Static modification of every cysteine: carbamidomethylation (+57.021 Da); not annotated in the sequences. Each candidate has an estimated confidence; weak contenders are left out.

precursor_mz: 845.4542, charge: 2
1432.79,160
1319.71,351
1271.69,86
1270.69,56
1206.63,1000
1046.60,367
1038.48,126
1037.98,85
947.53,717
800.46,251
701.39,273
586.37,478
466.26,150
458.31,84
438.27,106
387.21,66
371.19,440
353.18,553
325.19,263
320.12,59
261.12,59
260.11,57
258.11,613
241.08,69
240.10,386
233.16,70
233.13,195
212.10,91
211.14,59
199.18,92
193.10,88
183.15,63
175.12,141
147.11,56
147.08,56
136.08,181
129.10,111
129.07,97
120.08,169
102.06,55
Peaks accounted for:
ion	m/z
y1 +R	175.12
y4 +GLL	458.31
y5 +Q	586.37
y6 +D	701.39
y7 +V	800.46
y8 +F	947.53
y9 +V	1046.60
y10 +C	1206.63
y11 +I	1319.71
y12 +L	1432.79
b2 +EQ	258.11
b3 +L	371.19
b2-18	240.10
b2-17	241.08
b3-18	353.18
b4-18	466.26
a1	102.06
int. CV	260.11
int. LIC	387.21
imm(F)	120.08
Peptide call: EQLICVFVDQGLLR
Probability: 0.50
Alternatives: EQIICVFVDQGLLR - 0.50
Mass alone cannot separate the I and L versions.
Observed mass: 1688.894 Da

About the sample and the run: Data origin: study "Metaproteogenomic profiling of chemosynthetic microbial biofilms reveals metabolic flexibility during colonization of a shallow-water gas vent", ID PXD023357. Sample details: organism: microbial mat metagenome (Epsilon- and Gammaproteobacteria); material: filamentous microbial biofilm; setting: shallow-water marine gas vent, about 3 m depth; extract: total protein, Laemmli buffer and urea, in-gel trypsin digest; method: label-free nanoLC-MS/MS, C18, Q Exactive HF, data-dependent acquisition. The protease here was trypsin.